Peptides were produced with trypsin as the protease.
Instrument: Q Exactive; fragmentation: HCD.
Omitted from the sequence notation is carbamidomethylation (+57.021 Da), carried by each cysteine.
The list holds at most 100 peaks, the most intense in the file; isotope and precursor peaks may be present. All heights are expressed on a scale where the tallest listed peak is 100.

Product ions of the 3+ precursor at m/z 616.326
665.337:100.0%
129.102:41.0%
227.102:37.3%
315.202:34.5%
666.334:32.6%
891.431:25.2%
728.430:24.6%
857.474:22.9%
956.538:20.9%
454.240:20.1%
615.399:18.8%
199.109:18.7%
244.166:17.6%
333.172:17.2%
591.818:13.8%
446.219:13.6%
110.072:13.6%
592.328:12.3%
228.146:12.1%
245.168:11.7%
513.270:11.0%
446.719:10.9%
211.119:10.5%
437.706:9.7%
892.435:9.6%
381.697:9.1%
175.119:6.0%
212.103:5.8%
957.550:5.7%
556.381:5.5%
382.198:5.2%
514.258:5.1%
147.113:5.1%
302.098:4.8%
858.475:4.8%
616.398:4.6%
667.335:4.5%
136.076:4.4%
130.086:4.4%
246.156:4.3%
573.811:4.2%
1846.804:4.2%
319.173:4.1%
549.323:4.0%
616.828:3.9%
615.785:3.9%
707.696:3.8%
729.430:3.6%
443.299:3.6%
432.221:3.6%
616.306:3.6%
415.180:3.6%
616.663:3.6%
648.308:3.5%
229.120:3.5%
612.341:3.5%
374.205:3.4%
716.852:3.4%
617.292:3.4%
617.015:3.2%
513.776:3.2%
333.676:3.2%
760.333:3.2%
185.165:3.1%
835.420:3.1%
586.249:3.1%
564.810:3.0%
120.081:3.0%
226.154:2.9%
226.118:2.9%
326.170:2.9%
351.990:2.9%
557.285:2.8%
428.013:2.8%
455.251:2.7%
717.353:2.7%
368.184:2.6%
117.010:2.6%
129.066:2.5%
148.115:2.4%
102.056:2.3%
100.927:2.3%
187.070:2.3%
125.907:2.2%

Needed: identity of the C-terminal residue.
K, lysine.

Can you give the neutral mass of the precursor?
First m/z − 1.00728, then × 3: 1845.956 Da.

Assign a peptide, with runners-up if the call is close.
ARPEPNPEVEGDLKPAK
ID confidence: fairly confident

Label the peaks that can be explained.
147.113 y1; 315.202 y3; 443.299 y4; 556.381 y5; 728.430 y7; 857.474 y8; 956.538 y9; 591.818 y11(2+); 228.146 b2; 454.240 b4; 665.337 b6; 333.172 b6(2+); 381.697 b7(2+); 891.431 b8; 446.219 b8(2+); 129.102 y1-H2O; 130.086 y1-NH3; 211.119 b2-NH3; 648.308 b6-NH3; 437.706 b8-NH3(2+); 187.070 int. EG; 199.109 int. PE-CO; 212.103 int. PN; 226.154 int. KP; 227.102 int. PE; 229.120 int. EV; 302.098 int. EGD; 326.170 int. PEV; 415.180 int. EVEG; 102.056 Imm-E; 333.676 b6(2+) isotope; 382.198 b7(2+) isotope; 446.719 b8(2+) isotope; 666.334 b6 isotope; 667.335 b6 2nd isotope; 729.430 y7 isotope; 858.475 y8 isotope; 892.435 b8 isotope; 957.550 y9 isotope

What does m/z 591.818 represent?
The ion at m/z 591.818 is y11(2+), corresponding to the last 11 residues (PEVEGDLKPAK), charge 2+.

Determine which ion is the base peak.
What appears at m/z 665.337 is b6, namely the first 6 residues (ARPEPN), charge 1+.